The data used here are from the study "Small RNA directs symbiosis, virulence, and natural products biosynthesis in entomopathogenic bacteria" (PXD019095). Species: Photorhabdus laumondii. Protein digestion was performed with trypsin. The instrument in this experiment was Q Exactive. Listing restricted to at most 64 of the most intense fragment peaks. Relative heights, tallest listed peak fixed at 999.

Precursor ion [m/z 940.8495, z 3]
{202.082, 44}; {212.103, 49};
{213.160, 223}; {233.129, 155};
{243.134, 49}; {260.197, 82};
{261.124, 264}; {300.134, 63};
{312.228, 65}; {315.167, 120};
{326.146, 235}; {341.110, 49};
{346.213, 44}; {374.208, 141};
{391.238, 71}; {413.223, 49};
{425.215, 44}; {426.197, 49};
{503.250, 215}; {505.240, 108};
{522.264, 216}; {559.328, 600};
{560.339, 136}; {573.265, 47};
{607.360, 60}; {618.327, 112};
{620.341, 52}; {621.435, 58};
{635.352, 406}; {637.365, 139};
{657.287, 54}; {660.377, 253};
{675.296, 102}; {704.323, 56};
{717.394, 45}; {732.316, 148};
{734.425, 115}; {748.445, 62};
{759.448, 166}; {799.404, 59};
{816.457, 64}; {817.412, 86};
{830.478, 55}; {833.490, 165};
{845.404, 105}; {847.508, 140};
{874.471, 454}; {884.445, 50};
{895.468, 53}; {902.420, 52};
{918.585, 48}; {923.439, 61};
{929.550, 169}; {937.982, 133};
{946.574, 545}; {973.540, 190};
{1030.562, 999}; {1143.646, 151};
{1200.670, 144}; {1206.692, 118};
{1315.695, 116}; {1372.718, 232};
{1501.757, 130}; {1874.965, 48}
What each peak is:
internal-PN: 212.103
b2: 213.160
internal-PY-28: 233.129
internal-IE: 243.134
y2: 260.197
internal-PY: 261.124
internal-PAM: 300.134
b3: 312.228
internal-PNN: 326.146
y3-17: 374.208
y3: 391.238
internal-PAML: 413.223
internal-VPNN: 425.215
internal-PYIE: 503.250
internal-PNNPV: 522.264
y5: 559.328
y5+i: 560.339
b6-17: 620.341
internal-PNNPVI: 635.352
b6: 637.365
y6: 660.377
internal-PYIEGD: 675.296
b7-17: 717.394
b7: 734.425
y7: 759.448
b8-17: 816.457
b8: 833.490
y8: 874.471
a9: 918.585
b9-17: 929.550
y18(2+): 937.982
b9: 946.574
y9: 973.540
y10: 1030.562
y11: 1143.646
y12: 1200.670
b11: 1206.692
y13: 1315.695
y14: 1372.718
y15: 1501.757
y18: 1874.965
Possible peptides: {"LVVPNNPVIPYIEGDGIGVDVTPAMLK": "99%"}
Modifications: none | Precursor mass error: +4.4 ppm | Intensity explained: 82% | Bonds covered: 20 of 26 | Protein match: Isocitrate dehydrogenase [NADP] (GPY51_01380, A0A6L9JME1) | Position in protein: 22-48 | Neutral mass: 2819.527 Da | Residues whose order the peaks leave open: L1-V2, P4-N6, P10-Y11, P23-A24, L26-K27